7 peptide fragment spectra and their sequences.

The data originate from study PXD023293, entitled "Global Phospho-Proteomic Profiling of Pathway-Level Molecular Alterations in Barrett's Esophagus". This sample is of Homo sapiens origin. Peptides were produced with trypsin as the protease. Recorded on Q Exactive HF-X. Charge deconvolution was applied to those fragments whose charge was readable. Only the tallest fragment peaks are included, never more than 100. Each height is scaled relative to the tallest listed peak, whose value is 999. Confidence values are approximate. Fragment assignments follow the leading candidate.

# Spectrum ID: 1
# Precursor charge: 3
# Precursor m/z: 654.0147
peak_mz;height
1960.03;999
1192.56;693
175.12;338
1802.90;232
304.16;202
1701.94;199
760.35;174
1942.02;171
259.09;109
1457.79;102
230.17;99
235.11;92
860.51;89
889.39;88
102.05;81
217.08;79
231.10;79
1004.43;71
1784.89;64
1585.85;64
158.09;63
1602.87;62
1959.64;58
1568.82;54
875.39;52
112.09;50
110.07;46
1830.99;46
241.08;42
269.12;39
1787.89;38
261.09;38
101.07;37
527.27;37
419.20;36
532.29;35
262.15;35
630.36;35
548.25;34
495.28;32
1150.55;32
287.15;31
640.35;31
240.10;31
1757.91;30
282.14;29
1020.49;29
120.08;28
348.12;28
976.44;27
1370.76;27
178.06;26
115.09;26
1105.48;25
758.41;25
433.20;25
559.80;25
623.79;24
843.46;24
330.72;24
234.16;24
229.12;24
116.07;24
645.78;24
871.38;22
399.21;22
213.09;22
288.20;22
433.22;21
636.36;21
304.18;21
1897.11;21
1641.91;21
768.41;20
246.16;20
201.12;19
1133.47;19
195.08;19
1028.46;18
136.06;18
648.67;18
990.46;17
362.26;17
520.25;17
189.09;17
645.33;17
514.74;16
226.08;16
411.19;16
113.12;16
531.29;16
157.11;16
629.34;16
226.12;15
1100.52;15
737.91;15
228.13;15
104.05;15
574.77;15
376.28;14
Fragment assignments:
| m/z | ion |
|---|---|
| 101.07 | Q immonium |
| 102.05 | a1 |
| 112.09 | R-NH3 immonium |
| 157.11 | y1-H2O |
| 158.09 | y1-NH3 |
| 175.12 | y1 |
| 230.17 | tag ion |
| 231.10 | a2 |
| 241.08 | b2-H2O |
| 259.09 | b2 |
| 330.72 | y3²⁺ |
| 495.28 | y6²⁺ |
| 559.80 | y7²⁺ |
| 629.34 | y8-NH3²⁺ |
| 737.91 | y10²⁺ |
| 860.51 | y5 |
| 1100.52 | b9 |
| 1370.76 | y9-NH3 |
| 1457.79 | y10-NH3 |
| 1585.85 | y11-NH3 |
| 1602.87 | y11 |
| 1701.94 | y12 |
| 1830.99 | y13 |
| 1960.03 | precursor |
What it could be: {"EEVQSLREEAEK[TMT6plex]QR": "near certain"}

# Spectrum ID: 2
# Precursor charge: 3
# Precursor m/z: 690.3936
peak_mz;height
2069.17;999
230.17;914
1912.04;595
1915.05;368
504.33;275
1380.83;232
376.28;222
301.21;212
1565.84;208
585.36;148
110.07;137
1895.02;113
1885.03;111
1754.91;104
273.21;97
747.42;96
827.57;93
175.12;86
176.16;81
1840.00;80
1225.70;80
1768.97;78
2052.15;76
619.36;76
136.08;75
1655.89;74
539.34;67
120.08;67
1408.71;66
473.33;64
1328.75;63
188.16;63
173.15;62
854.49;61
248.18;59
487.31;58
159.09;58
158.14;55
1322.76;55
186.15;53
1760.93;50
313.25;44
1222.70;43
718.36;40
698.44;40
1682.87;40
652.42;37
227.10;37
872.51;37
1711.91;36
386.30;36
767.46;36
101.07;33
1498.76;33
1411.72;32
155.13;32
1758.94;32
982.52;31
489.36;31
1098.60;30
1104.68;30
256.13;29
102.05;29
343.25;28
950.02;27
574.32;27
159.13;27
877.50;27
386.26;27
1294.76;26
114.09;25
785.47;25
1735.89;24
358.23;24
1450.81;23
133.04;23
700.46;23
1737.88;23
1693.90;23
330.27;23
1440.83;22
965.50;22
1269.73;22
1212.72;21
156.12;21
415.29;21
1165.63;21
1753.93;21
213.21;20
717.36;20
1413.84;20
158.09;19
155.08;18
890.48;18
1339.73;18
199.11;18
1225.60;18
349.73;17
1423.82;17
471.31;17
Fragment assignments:
| m/z | ion |
|---|---|
| 136.08 | Y immonium |
| 230.17 | tag ion |
| 273.21 | a1 |
| 301.21 | b1 |
| 386.30 | a2 |
| 471.31 | b3 |
| 539.34 | y2 |
| 585.36 | b5 |
| 652.42 | y3 |
| 698.44 | b6 |
| 767.46 | b7-H2O |
| 785.47 | b7 |
| 854.49 | b8-H2O |
| 872.51 | b8 |
| 1098.60 | y9 |
| 1655.89 | y16 |
| 1768.97 | y17 |
| 2069.17 | precursor |
What it could be: {"[TMT6plex]-AIGGGLSSVGGGSSTIK[TMT6plex]Y": "very likely"}

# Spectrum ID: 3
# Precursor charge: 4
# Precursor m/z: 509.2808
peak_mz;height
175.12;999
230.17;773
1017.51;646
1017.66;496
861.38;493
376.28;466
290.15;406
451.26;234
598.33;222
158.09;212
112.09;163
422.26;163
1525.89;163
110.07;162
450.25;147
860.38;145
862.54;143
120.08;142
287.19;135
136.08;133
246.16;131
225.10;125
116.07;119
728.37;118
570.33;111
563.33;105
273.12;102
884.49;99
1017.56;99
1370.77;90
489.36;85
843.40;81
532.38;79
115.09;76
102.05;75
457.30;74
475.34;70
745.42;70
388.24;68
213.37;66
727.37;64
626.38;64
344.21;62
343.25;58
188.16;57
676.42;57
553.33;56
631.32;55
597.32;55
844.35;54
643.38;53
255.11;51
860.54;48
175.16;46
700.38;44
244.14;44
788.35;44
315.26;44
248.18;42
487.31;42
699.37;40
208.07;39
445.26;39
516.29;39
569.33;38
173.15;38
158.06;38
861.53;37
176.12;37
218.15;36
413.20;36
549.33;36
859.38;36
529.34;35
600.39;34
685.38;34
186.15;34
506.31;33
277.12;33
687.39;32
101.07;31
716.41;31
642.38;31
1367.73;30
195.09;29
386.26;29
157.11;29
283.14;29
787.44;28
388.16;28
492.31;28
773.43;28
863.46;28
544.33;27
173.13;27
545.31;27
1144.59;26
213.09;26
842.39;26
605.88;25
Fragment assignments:
| m/z | ion |
|---|---|
| 101.07 | Q immonium |
| 102.05 | E immonium |
| 110.07 | H immonium |
| 136.08 | Y immonium |
| 225.10 | b2 |
| 230.17 | tag ion |
| 344.21 | y4-NH3²⁺ |
| 376.28 | y1 |
| 388.16 | b3 |
| 451.26 | b6²⁺ |
| 489.36 | y2 |
| 600.39 | y3-NH3 |
| 745.42 | b4 |
| 1017.56 | precursor²⁺ |
| 1144.59 | b8 |
What it could be: {"SHYK[TMT6plex]VGENADSQIK[TMT6plex]": "very likely"}

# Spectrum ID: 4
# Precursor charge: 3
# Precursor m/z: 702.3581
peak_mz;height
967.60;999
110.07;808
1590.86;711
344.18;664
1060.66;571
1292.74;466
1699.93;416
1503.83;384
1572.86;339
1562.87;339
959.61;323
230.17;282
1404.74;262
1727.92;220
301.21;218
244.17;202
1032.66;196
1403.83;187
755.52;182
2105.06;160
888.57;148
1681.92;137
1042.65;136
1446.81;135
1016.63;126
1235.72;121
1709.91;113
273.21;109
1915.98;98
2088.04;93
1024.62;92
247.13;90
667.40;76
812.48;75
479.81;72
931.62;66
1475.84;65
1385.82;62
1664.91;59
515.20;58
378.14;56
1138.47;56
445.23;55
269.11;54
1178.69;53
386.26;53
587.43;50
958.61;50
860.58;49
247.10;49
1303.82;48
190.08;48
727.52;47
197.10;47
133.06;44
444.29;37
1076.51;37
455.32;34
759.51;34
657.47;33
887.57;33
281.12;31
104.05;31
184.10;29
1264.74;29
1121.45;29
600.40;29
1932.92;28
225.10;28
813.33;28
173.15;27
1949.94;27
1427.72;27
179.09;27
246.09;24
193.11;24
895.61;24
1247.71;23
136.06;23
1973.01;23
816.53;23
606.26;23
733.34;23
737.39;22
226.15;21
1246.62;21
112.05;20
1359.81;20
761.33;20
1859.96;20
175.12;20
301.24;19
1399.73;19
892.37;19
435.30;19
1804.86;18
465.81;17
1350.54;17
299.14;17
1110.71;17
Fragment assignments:
| m/z | ion |
|---|---|
| 104.05 | M immonium |
| 110.07 | H immonium |
| 133.06 | y1 |
| 190.08 | y2 |
| 197.10 | int SH-CO |
| 225.10 | int SH |
| 230.17 | tag ion |
| 246.09 | int MGG |
| 247.10 | y3 |
| 269.11 | int HM |
| 273.21 | a1 |
| 299.14 | int PGGS |
| 301.21 | b1 |
| 378.14 | y4 |
| 455.32 | int PK[TMT6plex] |
| 515.20 | y5 |
| 667.40 | int PK[TMT6plex]PD |
| 727.52 | a3 |
| 755.52 | b3 |
| 813.33 | y9 |
| 967.60 | b5 |
| 1024.62 | b6 |
| 1121.45 | y14-NH3 |
| 1138.47 | y14 |
| 1178.69 | b8 |
| 1235.72 | b9 |
| 1264.74 | a10 |
| 1292.74 | b10 |
| 1350.54 | y16 |
| 1446.81 | b12 |
| 1475.84 | a13 |
| 1503.83 | b13 |
| 1562.87 | a14 |
| 1572.86 | b14-H2O |
| 1590.86 | b14 |
| 1699.93 | a15 |
| 1709.91 | b15-H2O |
| 1727.92 | b15 |
| 1804.86 | y18 |
| 1915.98 | b17 |
| 1973.01 | b18 |
| 2105.06 | precursor |
What it could be: {"[TMT6plex]-APK[TMT6plex]PDGPGGGPGGSHMGGN": "near certain"}

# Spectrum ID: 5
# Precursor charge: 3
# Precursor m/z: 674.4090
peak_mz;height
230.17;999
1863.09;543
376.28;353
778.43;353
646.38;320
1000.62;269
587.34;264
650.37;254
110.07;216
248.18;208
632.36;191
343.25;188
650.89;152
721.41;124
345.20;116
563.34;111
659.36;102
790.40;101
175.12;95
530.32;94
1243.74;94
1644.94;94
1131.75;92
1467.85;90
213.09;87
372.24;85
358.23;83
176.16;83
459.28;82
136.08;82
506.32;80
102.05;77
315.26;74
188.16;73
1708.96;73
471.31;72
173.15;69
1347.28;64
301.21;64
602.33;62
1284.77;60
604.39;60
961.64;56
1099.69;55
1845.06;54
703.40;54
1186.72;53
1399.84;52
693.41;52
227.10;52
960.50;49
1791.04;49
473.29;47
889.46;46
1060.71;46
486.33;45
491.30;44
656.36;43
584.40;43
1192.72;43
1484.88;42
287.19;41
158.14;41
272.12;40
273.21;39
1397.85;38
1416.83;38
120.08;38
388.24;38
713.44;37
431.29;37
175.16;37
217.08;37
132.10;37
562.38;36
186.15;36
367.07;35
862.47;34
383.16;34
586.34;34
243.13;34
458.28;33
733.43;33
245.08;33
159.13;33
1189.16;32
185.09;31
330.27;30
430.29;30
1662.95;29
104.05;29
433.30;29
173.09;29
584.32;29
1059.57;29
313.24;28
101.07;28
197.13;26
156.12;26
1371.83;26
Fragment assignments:
| m/z | ion |
|---|---|
| 102.05 | E immonium |
| 104.05 | M immonium |
| 230.17 | tag ion |
| 287.19 | b1 |
| 376.28 | y1 |
| 388.24 | b2 |
| 459.28 | b3 |
| 473.29 | y2-H2O |
| 491.30 | y2 |
| 604.39 | y3 |
| 659.36 | b5 |
| 790.40 | b6 |
| 889.46 | b7 |
| 960.50 | b8 |
| 961.64 | y4 |
| 1059.57 | b9 |
| 1060.71 | y5 |
| 1131.75 | y6 |
| 1416.83 | b10 |
| 1644.94 | b12 |
What it could be: {"[TMT6plex]-GTAAEMVAVK[TMT6plex]LDK[TMT6plex] with an M+1 precursor": "near certain"}

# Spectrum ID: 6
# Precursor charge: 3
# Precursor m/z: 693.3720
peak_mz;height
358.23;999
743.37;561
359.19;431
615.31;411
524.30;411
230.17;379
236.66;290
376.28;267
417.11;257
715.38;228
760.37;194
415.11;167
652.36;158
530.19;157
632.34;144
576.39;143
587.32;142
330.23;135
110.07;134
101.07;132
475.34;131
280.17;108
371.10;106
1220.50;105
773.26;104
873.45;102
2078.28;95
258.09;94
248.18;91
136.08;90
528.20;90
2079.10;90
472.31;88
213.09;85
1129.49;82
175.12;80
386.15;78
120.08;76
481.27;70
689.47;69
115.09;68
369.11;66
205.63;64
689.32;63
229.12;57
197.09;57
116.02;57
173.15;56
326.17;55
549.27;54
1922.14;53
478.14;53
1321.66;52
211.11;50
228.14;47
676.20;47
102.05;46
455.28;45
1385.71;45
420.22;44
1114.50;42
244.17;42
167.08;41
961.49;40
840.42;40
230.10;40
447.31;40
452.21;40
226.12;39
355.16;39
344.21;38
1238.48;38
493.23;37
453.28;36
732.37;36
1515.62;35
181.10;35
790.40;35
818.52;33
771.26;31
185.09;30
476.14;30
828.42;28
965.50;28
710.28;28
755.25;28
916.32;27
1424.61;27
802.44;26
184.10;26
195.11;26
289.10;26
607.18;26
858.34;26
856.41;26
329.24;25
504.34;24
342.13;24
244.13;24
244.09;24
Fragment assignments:
| m/z | ion |
|---|---|
| 102.05 | E immonium |
| 230.17 | tag ion |
| 376.28 | y1 |
| 475.34 | y2 |
| 576.39 | y3 |
| 689.32 | b4 |
| 689.47 | y4 |
| 732.37 | a5 |
| 760.37 | b5 |
| 818.52 | y5 |
| 873.45 | b6 |
What it could be: {"[TMT6plex]-TDENALSGNEELTVK[TMT6plex]": "very likely"}

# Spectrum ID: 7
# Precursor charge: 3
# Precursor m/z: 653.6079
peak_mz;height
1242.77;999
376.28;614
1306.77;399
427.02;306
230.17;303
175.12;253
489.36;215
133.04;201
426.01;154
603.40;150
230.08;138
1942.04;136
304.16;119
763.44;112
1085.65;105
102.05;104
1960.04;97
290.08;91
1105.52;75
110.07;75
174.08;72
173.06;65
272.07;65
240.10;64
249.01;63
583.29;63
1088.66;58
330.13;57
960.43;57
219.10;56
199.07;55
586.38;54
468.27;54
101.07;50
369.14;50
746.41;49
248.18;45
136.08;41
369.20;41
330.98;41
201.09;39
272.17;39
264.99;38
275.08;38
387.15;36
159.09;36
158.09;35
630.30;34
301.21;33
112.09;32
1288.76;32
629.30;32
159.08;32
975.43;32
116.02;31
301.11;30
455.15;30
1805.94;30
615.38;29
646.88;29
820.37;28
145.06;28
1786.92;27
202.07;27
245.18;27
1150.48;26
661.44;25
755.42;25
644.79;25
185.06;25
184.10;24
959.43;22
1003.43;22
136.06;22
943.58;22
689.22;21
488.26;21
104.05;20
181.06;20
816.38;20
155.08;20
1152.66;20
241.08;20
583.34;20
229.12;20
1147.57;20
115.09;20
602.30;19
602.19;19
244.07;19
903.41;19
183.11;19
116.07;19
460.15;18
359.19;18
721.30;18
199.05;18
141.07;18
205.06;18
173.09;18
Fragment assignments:
| m/z | ion |
|---|---|
| 102.05 | E immonium |
| 104.05 | M immonium |
| 133.04 | C(cam) immonium |
| 145.06 | a2 |
| 173.06 | b2 |
| 230.08 | b3 |
| 230.17 | tag ion |
| 245.18 | y2²⁺ |
| 301.11 | b4 |
| 376.28 | y1 |
| 455.15 | b6-H2O |
| 489.36 | y2 |
| 586.38 | y3-NH3 |
| 602.19 | b7-H2O |
| 603.40 | y3 |
| 689.22 | b8-H2O |
| 746.41 | y4-NH3 |
| 763.44 | y4 |
What it could be: {"DGGADGM[Oxidation]SAEC[Carbamidomethyl]EC[Carbamidomethyl]NIK[TMT6plex]": "very likely"}